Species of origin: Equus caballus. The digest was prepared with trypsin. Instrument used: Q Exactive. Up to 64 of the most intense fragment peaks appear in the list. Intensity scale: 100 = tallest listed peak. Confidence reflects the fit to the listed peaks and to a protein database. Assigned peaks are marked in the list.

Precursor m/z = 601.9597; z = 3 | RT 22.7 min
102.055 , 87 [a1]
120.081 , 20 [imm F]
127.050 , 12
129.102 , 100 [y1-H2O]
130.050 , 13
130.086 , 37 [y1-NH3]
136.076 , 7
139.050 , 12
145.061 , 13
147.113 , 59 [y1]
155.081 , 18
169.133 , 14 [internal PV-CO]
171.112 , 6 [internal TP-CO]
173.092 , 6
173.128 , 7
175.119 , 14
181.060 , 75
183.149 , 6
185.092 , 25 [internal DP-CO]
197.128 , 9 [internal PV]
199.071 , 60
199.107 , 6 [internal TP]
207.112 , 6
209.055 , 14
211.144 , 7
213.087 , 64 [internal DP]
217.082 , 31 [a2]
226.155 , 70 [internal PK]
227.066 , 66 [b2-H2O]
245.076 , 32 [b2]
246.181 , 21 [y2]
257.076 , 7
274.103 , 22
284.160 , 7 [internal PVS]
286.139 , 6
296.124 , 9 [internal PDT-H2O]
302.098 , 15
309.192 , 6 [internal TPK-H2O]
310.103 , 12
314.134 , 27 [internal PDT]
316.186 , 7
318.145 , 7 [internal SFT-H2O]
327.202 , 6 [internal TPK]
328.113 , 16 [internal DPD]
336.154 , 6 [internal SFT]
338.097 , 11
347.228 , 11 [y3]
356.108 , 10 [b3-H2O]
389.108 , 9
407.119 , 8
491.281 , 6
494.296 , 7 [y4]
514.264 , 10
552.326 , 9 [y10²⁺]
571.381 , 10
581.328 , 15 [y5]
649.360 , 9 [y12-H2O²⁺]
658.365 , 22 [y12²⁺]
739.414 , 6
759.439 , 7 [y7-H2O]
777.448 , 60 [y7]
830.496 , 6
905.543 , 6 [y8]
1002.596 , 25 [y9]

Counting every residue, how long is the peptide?
16 residues in total.

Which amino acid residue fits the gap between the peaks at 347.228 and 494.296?
The gap amounts to 147.068; the matching residue is phenylalanine (F) at residue mass 147.068.

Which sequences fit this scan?
EDEDPDTPKPVSFTVK
Confidence: 99%

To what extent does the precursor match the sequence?
The theoretical value, m/z 601.9598, yields a relative error of -0.1 ppm.

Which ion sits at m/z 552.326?
Assignment for m/z 552.326: y10²⁺, i.e. the last 10 residues (TPKPVSFTVK), charge 2+.

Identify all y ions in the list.
y1, y2, y3, y4, y5, y7, y8, y9, y10 and y12.